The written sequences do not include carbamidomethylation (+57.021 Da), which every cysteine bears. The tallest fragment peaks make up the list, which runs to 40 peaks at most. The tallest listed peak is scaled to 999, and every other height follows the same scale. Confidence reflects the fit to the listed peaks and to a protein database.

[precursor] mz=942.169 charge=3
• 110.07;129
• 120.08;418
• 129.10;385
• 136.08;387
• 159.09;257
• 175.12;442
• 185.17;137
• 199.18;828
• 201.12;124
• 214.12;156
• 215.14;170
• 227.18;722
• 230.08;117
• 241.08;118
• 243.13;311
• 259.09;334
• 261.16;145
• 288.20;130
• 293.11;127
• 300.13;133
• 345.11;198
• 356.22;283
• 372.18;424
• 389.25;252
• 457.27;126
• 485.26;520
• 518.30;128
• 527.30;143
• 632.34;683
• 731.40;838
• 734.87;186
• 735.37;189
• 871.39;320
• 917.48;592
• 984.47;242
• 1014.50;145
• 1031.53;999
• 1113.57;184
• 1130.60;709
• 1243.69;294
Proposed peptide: ILEEIGGGQKVNDDIIVNWVNETLR (99%)
Calculated mass: 2823.4767 Da
Protein match: Plastin-2 (LCP1, P13796)
Species: Homo sapiens
Measured neutral mass: 2823.485 Da
Order not shown by the fragments: I5-D14
Fragment assignments: {"1031.53": "y8", "731.40": "y6", "199.18": "a2", "227.18": "b2", "1130.60": "y9", "632.34": "y5", "917.48": "y7", "485.26": "b4", "175.12": "y1", "372.18": "int. LEE", "259.09": "int. EE", "243.13": "int. LE", "1243.69": "y10", "356.22": "b3", "159.09": "imm(W)", "389.25": "y3", "345.11": "int. NDD", "735.37": "b14++ isotope", "734.87": "b14++", "1113.57": "y9-NH3", "215.14": "int. TL", "214.12": "int. VN", "1014.50": "y8-NH3", "300.13": "int. GGGQ", "288.20": "y2", "518.30": "y4", "241.08": "int. EE-H2O", "230.08": "int. ND"}

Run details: Biological source: Homo sapiens. Sample details: material: peripheral blood mononuclear cells; treatment: untreated control; extract: cytoplasmic proteins; method: LC-MS/MS, Q Exactive. Fragmented by HCD.